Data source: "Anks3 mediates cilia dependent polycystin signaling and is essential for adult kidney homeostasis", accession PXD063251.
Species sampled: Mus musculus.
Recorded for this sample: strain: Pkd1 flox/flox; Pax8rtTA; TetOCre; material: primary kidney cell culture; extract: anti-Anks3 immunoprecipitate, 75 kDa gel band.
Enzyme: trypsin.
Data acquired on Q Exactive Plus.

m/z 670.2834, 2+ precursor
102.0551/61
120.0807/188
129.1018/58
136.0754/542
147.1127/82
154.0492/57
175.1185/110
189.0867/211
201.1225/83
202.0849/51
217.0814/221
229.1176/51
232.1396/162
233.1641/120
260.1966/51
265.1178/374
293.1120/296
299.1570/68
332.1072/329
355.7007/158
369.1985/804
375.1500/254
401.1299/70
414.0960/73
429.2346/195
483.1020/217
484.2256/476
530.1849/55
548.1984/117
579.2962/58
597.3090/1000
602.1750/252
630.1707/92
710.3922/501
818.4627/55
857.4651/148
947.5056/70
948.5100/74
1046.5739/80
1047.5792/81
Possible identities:
1) SEDC(triox)FILDHGR [0.90]
Formula: C54H82N16O22S; Precursor error: +0.9 ppm; Explained intensity: 69%; Cleavages seen: 9 of 10; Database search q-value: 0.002; Protein match: Gelsolin (Gsn, P13020); Residues: 326-336
Assignments: {"y5": 597.31, "y3": 369.20, "y6": 710.39, "y4": 484.23, "b3": 332.11, "a5": 602.18, "b2": 217.08, "b4": 483.10, "a2": 189.09, "y7++": 429.23, "immonium F": 120.08, "y2": 232.14, "y6++": 355.70, "y7": 857.47, "y1": 175.12, "b5": 630.17, "internal LD-CO": 201.12, "internal DC(triox)F": 414.10, "y5++": 299.16, "immonium E": 102.06, "y5-H2O": 579.30, "internal LD": 229.12}